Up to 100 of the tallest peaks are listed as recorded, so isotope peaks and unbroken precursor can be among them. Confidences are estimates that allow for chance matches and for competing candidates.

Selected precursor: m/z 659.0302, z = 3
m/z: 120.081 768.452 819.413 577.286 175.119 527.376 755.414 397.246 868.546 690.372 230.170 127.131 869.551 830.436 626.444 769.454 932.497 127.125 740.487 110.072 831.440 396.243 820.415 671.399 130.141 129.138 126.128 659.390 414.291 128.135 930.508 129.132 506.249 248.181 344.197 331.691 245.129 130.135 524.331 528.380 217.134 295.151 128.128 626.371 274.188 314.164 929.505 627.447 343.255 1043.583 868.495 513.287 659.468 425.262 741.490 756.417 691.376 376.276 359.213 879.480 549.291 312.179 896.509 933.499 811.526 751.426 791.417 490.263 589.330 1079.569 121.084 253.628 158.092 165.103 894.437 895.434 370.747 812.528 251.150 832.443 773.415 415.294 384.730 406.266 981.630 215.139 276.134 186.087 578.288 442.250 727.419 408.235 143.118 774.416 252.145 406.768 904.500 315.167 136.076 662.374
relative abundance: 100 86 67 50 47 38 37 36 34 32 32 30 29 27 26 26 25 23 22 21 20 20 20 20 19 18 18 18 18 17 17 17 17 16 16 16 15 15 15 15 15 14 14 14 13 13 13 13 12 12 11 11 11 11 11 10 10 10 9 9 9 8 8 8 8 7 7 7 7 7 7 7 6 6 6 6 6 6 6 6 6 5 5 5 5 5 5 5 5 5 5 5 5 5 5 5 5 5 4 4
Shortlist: {"[TMT6plex]-EM[Oxidation]AIELFQPFVIHR": "99%"}
Mods: a TMT 6/10/11-plex tag on the N-terminus and oxidation on M2 | Measured neutral mass: 1974.069 Da | Order not fixed by the main ion series: none
Peak annotations:
| m/z | ion |
|---|---|
| 110.07 | H immonium |
| 120.08 | F immonium |
| 121.08 | F immonium isotope |
| 126.13 | tag reporter |
| 127.13 | tag reporter |
| 127.13 | tag reporter |
| 128.13 | tag reporter |
| 128.14 | tag reporter |
| 129.13 | tag reporter |
| 129.14 | tag reporter |
| 130.14 | tag reporter |
| 130.14 | tag reporter |
| 158.09 | y1-NH3 |
| 175.12 | y1 |
| 217.13 | PF-CO internal |
| 230.17 | cleaved tag |
| 245.13 | PF internal |
| 251.15 | IH internal |
| 276.13 | FQ internal |
| 295.15 | y2-NH3 |
| 312.18 | y2 |
| 344.20 | PFV internal |
| 359.21 | b1 |
| 384.73 | y6++ |
| 408.24 | y3-NH3 |
| 425.26 | y3 |
| 442.25 | b2-CH4SO |
| 506.25 | b2 |
| 513.29 | b3-CH4SO |
| 524.33 | y4 |
| 549.29 | a3 |
| 577.29 | b3 |
| 578.29 | b3 isotope |
| 626.37 | b4-CH4SO |
| 662.37 | a4 |
| 671.40 | y5 |
| 690.37 | b4 |
| 691.38 | b4 isotope |
| 751.43 | y6-NH3 |
| 755.41 | b5-CH4SO |
| 756.42 | b5-CH4SO isotope |
| 768.45 | y6 |
| 769.45 | y6 isotope |
| 791.42 | a5 |
| 819.41 | b5 |
| 820.42 | b5 isotope |
| 868.50 | b6-CH4SO |
| 879.48 | y7-NH3 |
| 896.51 | y7 |
| 904.50 | a6 |
| 932.50 | b6 |
| 933.50 | b6 isotope |
| 1043.58 | y8 |
| 1079.57 | b7 |

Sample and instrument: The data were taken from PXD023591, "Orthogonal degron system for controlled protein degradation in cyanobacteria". Derived from Synechococcus elongatus PCC 7942 = FACHB-805. Conditions of this sample: strain: PCC 7942; method: TMT labelling, nanoLC-MS/MS Q Exactive HF-X, HCD DDA; mixed conditions: uninduced, 2 h induced, 4 h induced degron system (3 replicates each). Cleavage enzyme: trypsin.